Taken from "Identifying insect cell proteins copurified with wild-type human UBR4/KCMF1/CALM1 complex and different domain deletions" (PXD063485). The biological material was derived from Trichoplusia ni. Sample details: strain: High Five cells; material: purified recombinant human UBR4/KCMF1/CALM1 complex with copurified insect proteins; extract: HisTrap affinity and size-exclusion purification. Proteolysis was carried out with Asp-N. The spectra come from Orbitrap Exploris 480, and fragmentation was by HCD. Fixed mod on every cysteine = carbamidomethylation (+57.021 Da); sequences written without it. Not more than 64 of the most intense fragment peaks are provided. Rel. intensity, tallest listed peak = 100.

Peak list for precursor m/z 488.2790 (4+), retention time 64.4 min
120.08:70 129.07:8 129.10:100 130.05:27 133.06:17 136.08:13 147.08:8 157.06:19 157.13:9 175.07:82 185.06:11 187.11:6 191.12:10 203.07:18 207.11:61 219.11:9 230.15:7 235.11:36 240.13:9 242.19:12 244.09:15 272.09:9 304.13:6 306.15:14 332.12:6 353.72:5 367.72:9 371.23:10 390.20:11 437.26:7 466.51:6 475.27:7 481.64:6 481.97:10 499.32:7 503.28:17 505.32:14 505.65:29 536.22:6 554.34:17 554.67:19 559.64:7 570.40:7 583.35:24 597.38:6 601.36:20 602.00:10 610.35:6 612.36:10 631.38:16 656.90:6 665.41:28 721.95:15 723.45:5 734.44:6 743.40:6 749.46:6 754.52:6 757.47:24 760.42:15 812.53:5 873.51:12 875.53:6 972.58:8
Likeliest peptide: DSSFALKTKVIEKLKEN
Reliability: 0.99
Modifications: none
Molecular formula: C87H148N22O28
Precursor error: +1.8 ppm
Bonds covered: 14 of 16
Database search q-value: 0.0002
Protein match: BRCA2-interacting transcriptional repressor EMSY (LOC113493186, A0A7E5VEX5)
Position in protein: 907-923
Neutral mass: 1949.087 Da
Stretches of unproven order: T8-K9, K15-E16
What each peak is:
- y1, 133.06
- y3, 390.20
- y4, 503.28
- y5, 631.38
- y6, 760.42
- y7, 873.51
- y7(2+), 437.26
- y8, 972.58
- y10(2+), 601.36
- y11(2+), 665.41
- y12(2+), 721.95
- y12(3+), 481.64
- y13(2+), 757.47
- y13(3+), 505.32
- y14(3+), 554.34
- y15(3+), 583.35
- y16(3+), 612.36
- b2, 203.07
- y2-H2O, 244.09
- y6-NH3, 743.40
- y11-NH3(2+), 656.90
- b2-H2O, 185.06
- b3-H2O, 272.09
- a2, 175.07
- int(FA-CO), 191.12
- int(SF-CO), 207.11
- int(FA), 219.11
- int(KT), 230.15
- int(SF), 235.11
- int(LK), 242.19
- int(SFA), 306.15
- int(IEK), 371.23
- imm F, 120.08
- y12(3+) M+1, 481.97
- y14(3+) M+1, 554.67